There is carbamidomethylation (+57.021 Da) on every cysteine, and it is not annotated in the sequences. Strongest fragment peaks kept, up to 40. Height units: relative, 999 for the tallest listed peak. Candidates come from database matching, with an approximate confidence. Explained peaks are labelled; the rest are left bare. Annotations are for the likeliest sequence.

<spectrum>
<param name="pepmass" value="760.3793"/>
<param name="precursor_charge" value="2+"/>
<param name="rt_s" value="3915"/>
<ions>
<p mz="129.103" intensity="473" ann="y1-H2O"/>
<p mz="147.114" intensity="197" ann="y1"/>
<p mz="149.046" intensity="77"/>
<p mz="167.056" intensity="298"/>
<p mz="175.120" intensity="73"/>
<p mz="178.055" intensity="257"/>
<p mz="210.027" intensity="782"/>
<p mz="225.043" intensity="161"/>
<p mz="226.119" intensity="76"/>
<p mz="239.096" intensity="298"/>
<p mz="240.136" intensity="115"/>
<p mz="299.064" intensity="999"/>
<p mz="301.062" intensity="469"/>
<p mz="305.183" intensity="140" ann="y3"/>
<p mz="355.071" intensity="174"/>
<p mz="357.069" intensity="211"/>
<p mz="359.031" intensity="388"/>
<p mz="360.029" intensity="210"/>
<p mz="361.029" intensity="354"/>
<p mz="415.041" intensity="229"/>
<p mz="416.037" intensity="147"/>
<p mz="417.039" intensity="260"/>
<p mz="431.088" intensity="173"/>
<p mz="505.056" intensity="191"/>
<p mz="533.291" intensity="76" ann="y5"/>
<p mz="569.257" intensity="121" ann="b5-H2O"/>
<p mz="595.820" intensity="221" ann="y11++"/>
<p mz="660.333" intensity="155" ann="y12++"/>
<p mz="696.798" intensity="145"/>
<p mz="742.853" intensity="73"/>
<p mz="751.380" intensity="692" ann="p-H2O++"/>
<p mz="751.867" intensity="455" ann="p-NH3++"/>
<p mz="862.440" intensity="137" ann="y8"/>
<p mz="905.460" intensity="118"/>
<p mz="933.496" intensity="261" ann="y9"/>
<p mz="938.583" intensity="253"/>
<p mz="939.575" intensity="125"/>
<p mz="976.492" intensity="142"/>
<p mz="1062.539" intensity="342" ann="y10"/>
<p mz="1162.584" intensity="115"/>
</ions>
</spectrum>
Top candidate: EAEKEASEIVESAK
Certainty: near certain, 99%
Modified residues: none | Monoisotopic mass: 1518.7413 Da | Backbone bonds with an ion: 8 of 13 | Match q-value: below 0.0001 | Residues whose order the peaks leave open: E1-A2, S7-I9, V10-E11, S12-A13

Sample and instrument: Protein digestion was performed with trypsin. Instrument of acquisition: Q Exactive.